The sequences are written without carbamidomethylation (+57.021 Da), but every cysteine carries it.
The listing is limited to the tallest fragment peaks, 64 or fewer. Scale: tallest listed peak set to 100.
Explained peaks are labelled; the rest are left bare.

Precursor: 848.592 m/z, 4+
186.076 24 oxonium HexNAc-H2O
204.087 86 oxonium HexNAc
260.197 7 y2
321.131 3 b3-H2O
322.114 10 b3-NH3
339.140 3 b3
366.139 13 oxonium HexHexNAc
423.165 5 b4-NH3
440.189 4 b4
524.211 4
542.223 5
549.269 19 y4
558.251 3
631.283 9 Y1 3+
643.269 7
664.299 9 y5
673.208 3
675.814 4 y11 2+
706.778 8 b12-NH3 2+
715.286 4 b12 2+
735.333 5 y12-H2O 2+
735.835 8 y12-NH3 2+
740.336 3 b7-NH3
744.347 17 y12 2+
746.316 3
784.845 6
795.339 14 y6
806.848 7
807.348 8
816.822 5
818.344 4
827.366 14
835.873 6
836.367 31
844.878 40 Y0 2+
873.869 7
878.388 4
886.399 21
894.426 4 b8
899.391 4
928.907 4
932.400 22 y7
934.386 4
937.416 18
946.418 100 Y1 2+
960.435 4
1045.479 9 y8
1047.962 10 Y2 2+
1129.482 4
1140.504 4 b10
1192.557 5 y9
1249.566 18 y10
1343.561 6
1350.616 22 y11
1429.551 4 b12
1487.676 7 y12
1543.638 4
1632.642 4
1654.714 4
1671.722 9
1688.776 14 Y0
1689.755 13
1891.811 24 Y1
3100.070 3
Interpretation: SN(HexNAc2Hex8)HTGFLHMDCEIK - 0.90
Backbone bonds with an ion: 10 of 13; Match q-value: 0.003; Species: Homo sapiens

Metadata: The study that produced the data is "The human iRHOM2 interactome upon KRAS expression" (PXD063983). Source species: Homo sapiens. The sample: material: cells (anti-HA immunoprecipitate); genotype: HA-iRhom2 wild type; treatment: KRAS G12V expression; medium: DMEM high glucose with 10% FBS; extract: anti-HA pull-down, on-bead tryptic digest. Proteolysis was carried out with trypsin. Instrument and fragmentation method: Q Exactive, HCD.